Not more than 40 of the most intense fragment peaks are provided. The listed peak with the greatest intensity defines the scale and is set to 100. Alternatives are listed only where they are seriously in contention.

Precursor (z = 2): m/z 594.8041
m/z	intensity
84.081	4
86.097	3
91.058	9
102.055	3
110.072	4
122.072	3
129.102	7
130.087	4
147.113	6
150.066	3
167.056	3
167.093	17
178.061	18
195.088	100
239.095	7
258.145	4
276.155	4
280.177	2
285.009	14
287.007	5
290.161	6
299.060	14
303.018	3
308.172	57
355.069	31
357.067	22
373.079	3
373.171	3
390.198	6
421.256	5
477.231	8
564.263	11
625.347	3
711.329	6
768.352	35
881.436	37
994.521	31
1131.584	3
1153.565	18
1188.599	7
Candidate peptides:
1) GHLLGFSSNEK [99%]
Elemental formula: C52H81N15O17
Theoretical neutral mass: 1187.5935 Da
Explained intensity: 71%
Bonds covered: 10 of 10
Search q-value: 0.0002
Taxon: Nitrososphaera viennensis
Neutral mass: 1187.594 Da
Order not fixed by the main ion series: none
Identified fragments: 84.081 [K-NH3 immonium] | 86.097 [L/I immonium] | 102.055 [E immonium] | 110.072 [H immonium] | 129.102 [y1-H2O] | 130.087 [y1-NH3] | 147.113 [y1] | 167.093 [a2] | 195.088 [b2] | 258.145 [y2-H2O] | 276.155 [y2] | 280.177 [a3] | 290.161 [b3-H2O] | 308.172 [b3] | 373.171 [y3-NH3] | 390.198 [y3] | 421.256 [b4] | 477.231 [y4] | 564.263 [y5] | 625.347 [b6] | 711.329 [y6] | 768.352 [y7] | 881.436 [y8] | 994.521 [y9] | 1131.584 [y10] | 1188.599 [parent]

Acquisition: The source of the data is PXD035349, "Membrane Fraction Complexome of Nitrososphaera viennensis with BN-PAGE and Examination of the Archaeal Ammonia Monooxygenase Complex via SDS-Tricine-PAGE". Sampled organism(s): Nitrososphaera viennensis EN76. The study characterises the membrane protein complexes of the ammonia-oxidizing archaeon Nitrososphaera viennensis to determine the subunit composition of the ammonia monooxygenase (AMO) complex. Membrane proteins from bioreactor-grown cells were separated by blue native PAGE, and gel bands were analysed by proteomics. The main AMO band was further resolved by SDS-Tricine-PAGE, and an AmoC band was digested with trypsin, chymotrypsin or GluC to distinguish AmoC homologs. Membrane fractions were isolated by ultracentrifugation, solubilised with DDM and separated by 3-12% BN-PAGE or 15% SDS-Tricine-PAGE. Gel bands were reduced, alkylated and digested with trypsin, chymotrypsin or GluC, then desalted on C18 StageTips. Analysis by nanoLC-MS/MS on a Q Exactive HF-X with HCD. Experimental condition: strain: EN76; material: membrane fraction; medium: freshwater medium with ammonium chloride and pyruvate; setting: continuous bioreactor culture; extract: n-dodecyl-beta-D-maltoside solubilised membrane proteins, gel bands. Enzymatic digestion was performed using trypsin. Peaks come from MaxQuant's processed lists, in which most multiply charged fragments are given as 1+.